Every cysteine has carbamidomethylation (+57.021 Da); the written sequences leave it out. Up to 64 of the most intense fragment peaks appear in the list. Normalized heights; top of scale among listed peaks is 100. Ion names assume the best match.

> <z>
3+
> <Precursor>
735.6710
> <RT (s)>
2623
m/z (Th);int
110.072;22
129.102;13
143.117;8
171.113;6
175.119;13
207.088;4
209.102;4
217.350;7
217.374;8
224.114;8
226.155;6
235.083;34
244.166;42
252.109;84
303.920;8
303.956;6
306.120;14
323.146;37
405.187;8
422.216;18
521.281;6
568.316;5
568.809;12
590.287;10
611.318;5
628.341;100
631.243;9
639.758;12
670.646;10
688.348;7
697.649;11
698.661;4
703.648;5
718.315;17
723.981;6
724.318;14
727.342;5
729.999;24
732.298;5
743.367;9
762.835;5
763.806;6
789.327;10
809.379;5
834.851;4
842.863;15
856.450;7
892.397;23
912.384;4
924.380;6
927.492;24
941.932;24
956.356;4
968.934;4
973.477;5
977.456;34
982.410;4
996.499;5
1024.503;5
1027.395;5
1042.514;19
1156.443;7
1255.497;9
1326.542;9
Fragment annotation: Imm-H (110.072) | AV-28 internal (143.117) | AV internal (171.113) | y1 (175.119) | HA internal (209.102) | a2 (224.114) | b2-17 (235.083) | b2 (252.109) | b3-17 (306.120) | b3 (323.146) | b7^2 (405.187) | b4 (422.216) | b5 (521.281) | y10^2 (590.287) | y5-17 (611.318) | y5 (628.341) | b11-17^2 (631.243) | b11^2 (639.758) | parent-17^3 (729.999) | y6 (743.367) | y13^2 (762.835) | b14^2 (789.327) | b7 (809.379) | y14^2 (842.863) | y7 (856.450) | y15^2 (892.397) | y8 (927.492) | y16^2 (941.932) | y17-17^2 (968.934) | y17^2 (977.456) | y9-18 (1024.503) | y9 (1042.514)
First choice: NHAVVCQGCHN[Deamidated]AIDPEVQR (confident, 99%)
Modifications: deamidation on N11 | Chemical formula: C89H141N31O31S2 | Precursor error: +2.7 ppm | Precursor neutral mass: 2203.991 Da | Order taken from the database: N1-H2, G8-C9, P15-Q18

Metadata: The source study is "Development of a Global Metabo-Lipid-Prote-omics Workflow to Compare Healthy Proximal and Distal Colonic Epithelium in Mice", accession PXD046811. The analysed material came from Mus musculus. Conditions of this sample: genotype: wild type; health: healthy. Cleaved with trypsin. Acquired on Q Exactive HF-X with HCD.